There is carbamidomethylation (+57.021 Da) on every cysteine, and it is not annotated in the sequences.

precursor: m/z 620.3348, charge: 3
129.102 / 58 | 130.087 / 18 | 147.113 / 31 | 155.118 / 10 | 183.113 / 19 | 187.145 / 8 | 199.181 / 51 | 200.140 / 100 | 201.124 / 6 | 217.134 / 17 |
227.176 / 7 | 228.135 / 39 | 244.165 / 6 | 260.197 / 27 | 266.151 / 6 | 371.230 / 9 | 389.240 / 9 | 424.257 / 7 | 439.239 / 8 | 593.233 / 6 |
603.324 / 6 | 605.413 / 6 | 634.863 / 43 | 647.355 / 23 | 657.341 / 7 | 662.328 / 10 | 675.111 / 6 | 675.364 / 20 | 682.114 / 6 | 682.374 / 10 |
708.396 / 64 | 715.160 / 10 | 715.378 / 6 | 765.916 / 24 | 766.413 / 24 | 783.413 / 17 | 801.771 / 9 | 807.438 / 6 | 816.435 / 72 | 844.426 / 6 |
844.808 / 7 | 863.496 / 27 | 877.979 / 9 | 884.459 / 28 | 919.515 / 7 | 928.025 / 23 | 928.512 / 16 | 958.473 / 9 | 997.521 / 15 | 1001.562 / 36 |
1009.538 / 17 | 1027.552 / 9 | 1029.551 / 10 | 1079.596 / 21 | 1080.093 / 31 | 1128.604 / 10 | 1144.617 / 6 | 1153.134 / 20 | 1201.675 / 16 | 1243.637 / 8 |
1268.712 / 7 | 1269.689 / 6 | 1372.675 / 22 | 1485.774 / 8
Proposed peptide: NLTDFPALREVVDELK [near certain]
Monoisotopic mass: 1857.9836 Da | Mass error: -0.6 ppm | Explained intensity: 45% | Cleavages seen: 7 of 15 | Species: Homo sapiens | Precursor neutral mass: 1857.983 Da
Peak identities: {"y1": 147.113, "y2": 260.197, "y3": 389.240, "y11": 1268.712, "y11 2+": 634.863, "y12 2+": 708.396, "y13 2+": 765.916, "y14 2+": 816.435, "b2": 228.135, "y1-H2O": 129.102, "y1-NH3": 130.087, "y3-H2O": 371.230, "y14-H2O 2+": 807.438, "a2": 200.140, "y13 2+ iso1": 766.413}

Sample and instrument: Sample species: Homo sapiens. Conditions of this sample: strain: U2OS; treatment: hydroxyurea; time: 24 h; extract: His10-SUMO-2 conjugate purification (denaturing). Peptides were produced with trypsin as the protease. Dissociation method: HCD.